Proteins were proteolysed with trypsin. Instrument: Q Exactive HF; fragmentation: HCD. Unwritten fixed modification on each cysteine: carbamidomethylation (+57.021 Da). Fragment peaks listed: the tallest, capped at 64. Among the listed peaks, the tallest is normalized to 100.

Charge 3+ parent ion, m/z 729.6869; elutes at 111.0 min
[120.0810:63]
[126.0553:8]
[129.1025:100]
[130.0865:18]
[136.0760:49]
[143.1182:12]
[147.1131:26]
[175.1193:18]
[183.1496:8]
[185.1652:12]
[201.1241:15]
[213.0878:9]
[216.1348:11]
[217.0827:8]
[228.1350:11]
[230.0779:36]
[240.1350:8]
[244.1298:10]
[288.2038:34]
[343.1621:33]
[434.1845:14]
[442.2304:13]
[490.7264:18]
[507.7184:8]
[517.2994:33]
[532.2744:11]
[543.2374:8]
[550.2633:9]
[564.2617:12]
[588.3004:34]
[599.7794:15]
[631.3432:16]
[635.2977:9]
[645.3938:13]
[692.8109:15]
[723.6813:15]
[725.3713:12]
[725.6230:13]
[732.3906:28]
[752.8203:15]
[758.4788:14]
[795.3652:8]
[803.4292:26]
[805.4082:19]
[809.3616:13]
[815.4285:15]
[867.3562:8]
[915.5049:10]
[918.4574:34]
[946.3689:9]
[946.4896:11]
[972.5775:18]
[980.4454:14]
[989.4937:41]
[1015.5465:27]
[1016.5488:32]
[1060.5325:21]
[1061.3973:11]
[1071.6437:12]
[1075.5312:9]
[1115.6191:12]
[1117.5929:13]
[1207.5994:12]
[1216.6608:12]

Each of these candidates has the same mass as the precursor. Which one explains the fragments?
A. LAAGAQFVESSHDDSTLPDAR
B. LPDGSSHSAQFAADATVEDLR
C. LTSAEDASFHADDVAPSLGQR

Best fit: B
A count of matched b and y ions gives 1 for A, 16 for B and 1 for C.

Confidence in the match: secure, 99%
Ion assignments:
  120.0810 imm F
  989.4937 y9
  288.2038 y2
  918.4574 y8
  732.3906 y6
  803.4292 y7
  1060.5325 y10
  490.7264 b10^2
  175.1193 y1
  631.3432 y5
  723.6813 p-H2O^3
  599.7794 b12^2
  692.8109 b14^2
  980.4454 b10
  1207.5994 y11
  564.2617 b11^2
  532.2744 y4
  635.2977 b13^2
  183.1496 a2
Looks chimeric with: KEAEEEDDDKSEVIVQVDVLKPSSVK, 4+, precursor 729.63. Ions: y1 147.1131, y5 517.2994, y6 645.3938, y7 758.4788, b8 946.3689, y9 972.5775, b9 1061.3973, y10 1071.6437